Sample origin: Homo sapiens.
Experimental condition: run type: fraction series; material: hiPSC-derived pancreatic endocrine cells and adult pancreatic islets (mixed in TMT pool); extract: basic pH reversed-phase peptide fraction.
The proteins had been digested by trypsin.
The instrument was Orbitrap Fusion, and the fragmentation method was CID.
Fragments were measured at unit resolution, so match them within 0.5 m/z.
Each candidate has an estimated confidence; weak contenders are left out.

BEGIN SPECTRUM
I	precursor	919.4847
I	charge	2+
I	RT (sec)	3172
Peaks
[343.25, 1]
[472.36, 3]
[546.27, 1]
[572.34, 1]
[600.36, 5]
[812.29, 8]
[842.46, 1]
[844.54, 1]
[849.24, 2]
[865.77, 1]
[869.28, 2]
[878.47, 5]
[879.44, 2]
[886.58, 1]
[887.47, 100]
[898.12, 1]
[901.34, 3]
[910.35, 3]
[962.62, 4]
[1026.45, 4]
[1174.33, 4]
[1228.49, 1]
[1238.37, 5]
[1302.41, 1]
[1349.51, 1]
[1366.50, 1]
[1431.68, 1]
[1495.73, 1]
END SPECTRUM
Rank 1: (+229.16)-LEQPDLSSEM(+15.99)SK(+229.16), fairly high, 90%
Mass error: +0.2 ppm; Backbone bonds with an ion: 4 of 11; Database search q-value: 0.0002; Protein: General transcription factor 3C polypeptide 2 (GTF3C2, Q8WUA4); Protein positions: 79-90; Observed mass: 1836.955 Da; Stretches of unproven order: L1-E2, P4-D5, L6-E9, M10-K12
What each peak is:
- y7, 1026.45
- y9 +PD, 1238.37
- b2 +(+229.16)-LE, 472.36
- b3 +Q, 600.36
- b5 +PD, 812.29
- b9, 1228.49
- precursor-H2O++, 910.35